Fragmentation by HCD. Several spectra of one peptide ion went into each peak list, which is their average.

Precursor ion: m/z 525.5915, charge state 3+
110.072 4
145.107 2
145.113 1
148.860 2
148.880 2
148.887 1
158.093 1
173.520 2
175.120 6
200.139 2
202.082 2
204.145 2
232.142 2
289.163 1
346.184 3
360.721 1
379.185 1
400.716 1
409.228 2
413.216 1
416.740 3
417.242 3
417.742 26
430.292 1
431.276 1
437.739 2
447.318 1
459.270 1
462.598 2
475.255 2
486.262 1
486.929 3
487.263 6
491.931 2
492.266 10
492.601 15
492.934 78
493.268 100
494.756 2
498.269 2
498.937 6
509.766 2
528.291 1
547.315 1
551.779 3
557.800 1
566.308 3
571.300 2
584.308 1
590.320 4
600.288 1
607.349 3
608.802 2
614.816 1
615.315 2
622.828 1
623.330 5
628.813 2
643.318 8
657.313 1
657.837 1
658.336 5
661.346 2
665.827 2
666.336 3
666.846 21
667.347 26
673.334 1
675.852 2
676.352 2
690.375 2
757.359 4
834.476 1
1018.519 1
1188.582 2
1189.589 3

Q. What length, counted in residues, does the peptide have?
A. Its length is 10 residues.

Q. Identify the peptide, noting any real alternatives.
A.
1) [iTRAQ4plex]-SNIS[Phospho]DNLC[Carbamidomethyl]K[iTRAQ4plex]R, secure, 99%

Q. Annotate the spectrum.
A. y1+ (175.120) | y2+ (447.318) | y3+ (607.349) | y4++ (360.721) | y5+ (834.476) | y5++ (417.742) | y6++ (475.255) | b1+ (232.142) | b2+ (346.184) | b3+ (459.270) | y1-NH3+ (158.093) | y2-NH3+ (430.292) | y3-NH3+ (590.320) | y5-NH3++ (409.228) | y7-H3PO4+ (1018.519) | y7-H3PO4++ (509.766) | y8-H3PO4++ (566.308) | y9-H3PO4++ (623.330) | b4-H3PO4+ (528.291) | b5-H3PO4+ (643.318) | b6-H3PO4+ (757.359) | a1+ (204.145) | a3+ (431.276) | p-H3PO4+++ (492.934) | tag ion (145.107) | p-H3PO4+++ 13C (493.268)

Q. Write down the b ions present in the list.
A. b1, b2 and b3.